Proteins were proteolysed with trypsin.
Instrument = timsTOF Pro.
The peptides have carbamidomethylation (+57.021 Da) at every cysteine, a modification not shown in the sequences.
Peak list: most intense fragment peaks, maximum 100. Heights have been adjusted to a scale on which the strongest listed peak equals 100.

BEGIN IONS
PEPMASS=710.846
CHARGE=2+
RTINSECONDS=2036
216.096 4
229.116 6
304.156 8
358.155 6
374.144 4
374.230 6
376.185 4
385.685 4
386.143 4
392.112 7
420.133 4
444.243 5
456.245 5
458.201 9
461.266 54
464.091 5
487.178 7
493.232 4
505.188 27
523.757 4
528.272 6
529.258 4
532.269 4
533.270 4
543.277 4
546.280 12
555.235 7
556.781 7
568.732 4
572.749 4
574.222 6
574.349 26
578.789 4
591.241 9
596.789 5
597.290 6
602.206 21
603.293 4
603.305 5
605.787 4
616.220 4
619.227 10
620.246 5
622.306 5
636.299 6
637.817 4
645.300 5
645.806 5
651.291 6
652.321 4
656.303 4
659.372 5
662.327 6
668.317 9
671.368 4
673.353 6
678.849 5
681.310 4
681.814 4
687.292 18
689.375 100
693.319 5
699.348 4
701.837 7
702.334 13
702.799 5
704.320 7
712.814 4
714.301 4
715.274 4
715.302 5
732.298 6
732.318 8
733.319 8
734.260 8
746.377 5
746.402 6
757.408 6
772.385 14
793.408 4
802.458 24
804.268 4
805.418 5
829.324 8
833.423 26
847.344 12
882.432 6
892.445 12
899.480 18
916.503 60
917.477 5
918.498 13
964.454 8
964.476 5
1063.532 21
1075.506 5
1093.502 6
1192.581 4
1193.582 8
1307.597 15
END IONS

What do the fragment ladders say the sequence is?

The precursor ion at m/z 710.846 carries charge 2+, so its neutral mass is 1419.677 Da.

y-ion series, C-terminus onward, starting at 19.018 (water plus a proton):
y ion 374.230: +355.212 = a gap, left open
y ion 461.266: +87.036 = S
y ion 574.349: +113.083 = L/I
y ion 689.375: +115.026 = D
y ion 802.458: +113.083 = L/I
y ion 916.503: +114.045 = N
y ion 1063.532: +147.029 = M(+15.99)
y ion 1192.581: +129.049 = E
y ion 1307.597: +115.016 = D
From the end of the y ladder to the whole peptide (MH+): 113.09 = L/I

b series, reading in from the N-terminus, initial value a proton (1.007):
b2 229.116: +228.109 = a gap, perhaps D + L/I, or E + V, or M + P
b3 358.155: +129.039 = E
b4 505.188: +147.033 = M(+15.99)
b5 619.227: +114.039 = N
b6 732.318: +113.091 = L/I
b7 847.344: +115.026 = D

So far the sequence reads LDEM[Oxidation]NLDLS[355.212 Da], with masses in place of the unread parts. Each L may be isoleucine.

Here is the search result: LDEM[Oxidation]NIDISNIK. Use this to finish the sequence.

- NIK: calculated 355.222, observed 355.212
The peptide's calculated mass is 1419.692 Da.

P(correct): 99%
Fragment annotation:
ion	m/z
b2+	229.12
b3+	358.16
y3+	374.23
y4-NH3+	444.24
y4+	461.27
b4-H2O+	487.18
b4+	505.19
y9-NH3++	523.76
y9++	532.27
b5-CH4SO+	555.24
y5+	574.35
a5+	591.24
y10++	596.79
y10++ iso1	597.29
b5-NH3+	602.21
b5+	619.23
y11-H2O++	645.30
y11-H2O++ iso1	645.81
b6-CH4SO+	668.32
y6-H2O+	671.37
prec-CH4SO++	678.85
y6+	689.38
prec-H2O++	701.84
prec-NH3++	702.33
a6+	704.32
b6-H2O+	714.30
b6-NH3+	715.30
b6+	732.32
y7+	802.46
b7-H2O+	829.32
b7+	847.34
y8-NH3+	899.48
y8+	916.50
y9+	1063.53
y10+	1192.58
y11+	1307.60